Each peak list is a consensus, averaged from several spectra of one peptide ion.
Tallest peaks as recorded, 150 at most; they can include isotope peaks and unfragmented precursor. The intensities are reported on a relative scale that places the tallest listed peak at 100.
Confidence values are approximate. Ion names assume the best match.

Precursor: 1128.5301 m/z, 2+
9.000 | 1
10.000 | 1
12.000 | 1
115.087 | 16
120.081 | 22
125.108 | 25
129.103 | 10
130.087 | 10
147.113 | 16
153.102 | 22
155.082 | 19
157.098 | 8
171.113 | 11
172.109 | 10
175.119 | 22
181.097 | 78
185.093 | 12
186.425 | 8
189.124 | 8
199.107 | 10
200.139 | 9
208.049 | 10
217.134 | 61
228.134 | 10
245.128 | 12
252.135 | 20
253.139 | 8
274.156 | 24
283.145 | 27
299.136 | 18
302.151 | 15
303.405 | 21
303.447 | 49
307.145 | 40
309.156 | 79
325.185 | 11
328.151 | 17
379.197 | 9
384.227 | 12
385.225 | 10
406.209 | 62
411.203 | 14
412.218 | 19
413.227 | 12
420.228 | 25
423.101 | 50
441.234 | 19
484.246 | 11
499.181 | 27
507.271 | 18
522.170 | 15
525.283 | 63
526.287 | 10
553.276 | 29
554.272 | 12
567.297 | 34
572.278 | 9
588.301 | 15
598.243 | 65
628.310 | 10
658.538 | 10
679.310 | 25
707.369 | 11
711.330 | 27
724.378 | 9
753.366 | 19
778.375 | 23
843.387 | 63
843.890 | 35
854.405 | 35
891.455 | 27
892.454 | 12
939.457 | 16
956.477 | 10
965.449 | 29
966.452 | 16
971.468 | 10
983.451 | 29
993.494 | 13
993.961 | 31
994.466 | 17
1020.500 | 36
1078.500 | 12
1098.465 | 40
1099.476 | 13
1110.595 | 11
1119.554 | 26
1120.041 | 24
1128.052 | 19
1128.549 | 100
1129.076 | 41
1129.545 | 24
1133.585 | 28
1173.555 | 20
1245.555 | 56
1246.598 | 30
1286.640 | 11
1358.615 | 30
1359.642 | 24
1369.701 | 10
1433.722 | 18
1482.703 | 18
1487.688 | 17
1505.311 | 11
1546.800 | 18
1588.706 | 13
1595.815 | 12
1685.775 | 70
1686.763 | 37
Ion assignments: y1 +K at 147.11, y2 +C[Carbamidomethyl] at 307.15, y3 +L at 420.23, y4 +F at 567.30, y6 +GE at 753.37, y7 +T at 854.41, y8 +E at 983.45, y9 +D at 1098.47, y10 +F at 1245.56, y11 +L at 1358.62, y12 +E at 1487.69, y13 +T at 1588.71, y14 +P at 1685.78, y14++ at 843.39, y16++ +PF at 965.45, y17++ +G at 993.96, b2 +[Acetyl]-VG at 199.11, y1-H2O at 129.10, y1-NH3 at 130.09, y5-NH3 at 679.31, b2-H2O at 181.10, b3-H2O at 252.14, b4-H2O at 309.16, b5-H2O at 406.21, b6-H2O at 553.28, b10-H2O at 993.49, a2 at 171.11, p-NH3++ at 1120.04, int GP at 155.08, int PF-CO at 217.13, int PF at 245.13, int GAGP at 283.15, int GPF at 302.15, int PTE at 328.15, int PTEL at 441.23, int PFPTE at 572.28, int PTELF at 588.30, imm. F at 120.08, b3-H2O 13C at 253.14, b6-H2O 13C at 554.27, y14++ 13C at 843.89, y17++ 13C at 994.47, y9 13C at 1099.48, y14 13C at 1686.76
Putative peptide: [Acetyl]-VGAGPFPTELFDETGEFLC[Carbamidomethyl]K, probability 0.99
Modified residues: acetylation on the N-terminus and carbamidomethylation on C19
Monoisotopic mass: 2255.0456 Da
Intensity explained: 50%
Protein match: Adenylosuccinate synthetase (purA, P0A7D4)
Position in protein: 274-293
Species: Escherichia coli
Order taken from the database: V1-G2, P5-F6, G15-E16

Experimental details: Material from Escherichia coli was analysed. The spectra were recorded with HCD fragmentation.